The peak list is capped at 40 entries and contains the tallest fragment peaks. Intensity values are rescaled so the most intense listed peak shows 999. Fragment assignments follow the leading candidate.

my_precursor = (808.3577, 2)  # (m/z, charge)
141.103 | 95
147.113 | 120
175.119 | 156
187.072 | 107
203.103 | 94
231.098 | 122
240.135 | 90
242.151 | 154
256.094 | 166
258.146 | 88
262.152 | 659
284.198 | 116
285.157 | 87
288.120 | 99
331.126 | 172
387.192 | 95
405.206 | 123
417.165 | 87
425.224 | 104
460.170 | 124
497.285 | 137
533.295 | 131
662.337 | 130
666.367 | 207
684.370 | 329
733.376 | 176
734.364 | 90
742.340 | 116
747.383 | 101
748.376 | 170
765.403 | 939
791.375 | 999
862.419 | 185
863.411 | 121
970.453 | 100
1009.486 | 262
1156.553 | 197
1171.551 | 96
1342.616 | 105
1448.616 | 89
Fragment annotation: 1009.486 y8; 1156.553 y9; 862.419 y7; 733.376 y6; 331.126 b3; 256.094 b2-H2O; 533.295 y4; 662.337 y5; 460.170 b4; 147.113 y1; 1342.616 y11; 387.192 y3-H2O; 258.146 y2-H2O
Interpretation: [Carbamyl]-TEGEFFEAEKEEK
ID confidence: fairly confident, 90%
PTMs: carbamylation on the N-terminus | Molecular formula: C70H102N16O28 | Theoretical neutral mass: 1614.7049 Da | Measured neutral mass: 1614.701 Da | Stretches of unproven order: T1-E2, K10-E12

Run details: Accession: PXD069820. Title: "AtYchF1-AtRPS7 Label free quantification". Source organism: Arabidopsis thaliana. The digest was prepared with trypsin. MS/MS on Orbitrap Fusion Lumos, fragmentation by HCD.